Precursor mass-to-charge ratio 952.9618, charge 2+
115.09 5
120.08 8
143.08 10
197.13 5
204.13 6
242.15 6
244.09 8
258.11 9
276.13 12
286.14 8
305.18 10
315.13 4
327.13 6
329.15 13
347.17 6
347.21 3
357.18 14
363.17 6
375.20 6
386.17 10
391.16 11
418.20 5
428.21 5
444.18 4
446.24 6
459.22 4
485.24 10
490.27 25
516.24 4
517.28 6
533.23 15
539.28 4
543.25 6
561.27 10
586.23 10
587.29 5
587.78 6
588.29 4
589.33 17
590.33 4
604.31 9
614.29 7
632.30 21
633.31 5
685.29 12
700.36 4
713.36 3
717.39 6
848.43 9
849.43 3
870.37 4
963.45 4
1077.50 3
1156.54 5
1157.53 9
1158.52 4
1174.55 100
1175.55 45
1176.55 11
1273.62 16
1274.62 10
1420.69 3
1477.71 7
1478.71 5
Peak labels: none
Ranked matches: no peptide assigned

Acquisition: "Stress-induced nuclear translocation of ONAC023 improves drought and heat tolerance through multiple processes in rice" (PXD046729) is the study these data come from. Derived from Oryza sativa. The study asks how the rice NAC transcription factor ONAC023 is moved into the nucleus under drought and heat stress. Anti-FLAG immunoprecipitation followed by mass spectrometry was done on seedlings of a line overexpressing FLAG-tagged ONAC023 and on wild-type seedlings, after drought or heat stress, in two repeats, to find interacting proteins. Seedlings crosslinked with EGS and formaldehyde, proteins extracted and immunoprecipitated with anti-FLAG magnetic beads, eluted, briefly run on SDS-PAGE, in-gel trypsin digestion; LC-MS/MS on Orbitrap Velos Pro. The sample: strain: Zhonghua 11 (japonica); material: seedlings; extract: anti-FLAG immunoprecipitation, in-gel trypsin digest. MS used: LTQ Orbitrap Velos. The fragment scans are low resolution (about ±0.5 m/z).